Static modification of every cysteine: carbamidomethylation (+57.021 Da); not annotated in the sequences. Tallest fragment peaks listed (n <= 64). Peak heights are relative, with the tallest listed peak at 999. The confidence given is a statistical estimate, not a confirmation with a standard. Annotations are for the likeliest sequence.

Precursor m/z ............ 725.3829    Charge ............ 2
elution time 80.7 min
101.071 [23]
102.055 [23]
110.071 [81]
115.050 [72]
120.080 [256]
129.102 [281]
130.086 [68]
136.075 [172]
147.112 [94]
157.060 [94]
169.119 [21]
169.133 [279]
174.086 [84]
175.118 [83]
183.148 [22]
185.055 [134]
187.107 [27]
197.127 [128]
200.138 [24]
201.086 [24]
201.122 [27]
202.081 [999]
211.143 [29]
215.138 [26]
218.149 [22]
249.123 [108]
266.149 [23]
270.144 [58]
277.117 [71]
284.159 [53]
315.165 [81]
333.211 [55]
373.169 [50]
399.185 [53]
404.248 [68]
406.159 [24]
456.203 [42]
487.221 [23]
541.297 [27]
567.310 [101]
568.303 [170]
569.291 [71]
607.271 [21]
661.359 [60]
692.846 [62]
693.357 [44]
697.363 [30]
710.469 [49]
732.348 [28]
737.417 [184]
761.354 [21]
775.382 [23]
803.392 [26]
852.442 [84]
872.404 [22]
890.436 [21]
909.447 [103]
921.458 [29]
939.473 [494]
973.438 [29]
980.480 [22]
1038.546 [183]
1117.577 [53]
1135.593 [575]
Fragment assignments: y1+ (147.112) | y3+ (333.211) | y4+ (404.248) | y5+ (567.310) | y7+ (737.417) | y8+ (852.442) | y9+ (939.473) | y10+ (1038.546) | y11+ (1135.593) | y11++ (568.303) | b2+ (202.081) | b3+ (315.165) | y1-H2O+ (129.102) | y1-NH3+ (130.086) | y9-H2O+ (921.458) | y11-H2O+ (1117.577) | b2-NH3+ (185.055) | a2+ (174.086) | internal PV-CO (169.133) | internal LP-CO (183.148) | internal VS (187.107) | internal PV (197.127) | internal LP (211.143) | internal PVS-H2O (266.149) | internal PVS (284.159) | internal SDGL (373.169) | internal PVSD (399.185) | internal PVSDGL (569.291) | Imm-Y (136.075)
Proposed sequence: SNLPVSDGLYASVK
Probability correct: 0.99
Share of listed intensity explained: 73%
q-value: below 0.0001
Protein match: SHC1 (MEDL_68939, A0A8S3VSM9)
Species: Mytilus edulis
Precursor neutral mass: 1448.751 Da
Order not fixed by the main ion series: S1-N2, G8-L9, S12-V13

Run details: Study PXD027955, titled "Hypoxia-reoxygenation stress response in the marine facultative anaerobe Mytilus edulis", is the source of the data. The biological material was derived from Mytilus edulis. Experimental condition: material: digestive gland mitochondria; extract: phosphoprotein enrichment; treatment: hypoxia-reoxygenation (10 min anoxia, 15 min reoxygenation). Proteolytic enzyme: trypsin. Instrument used: Q Exactive.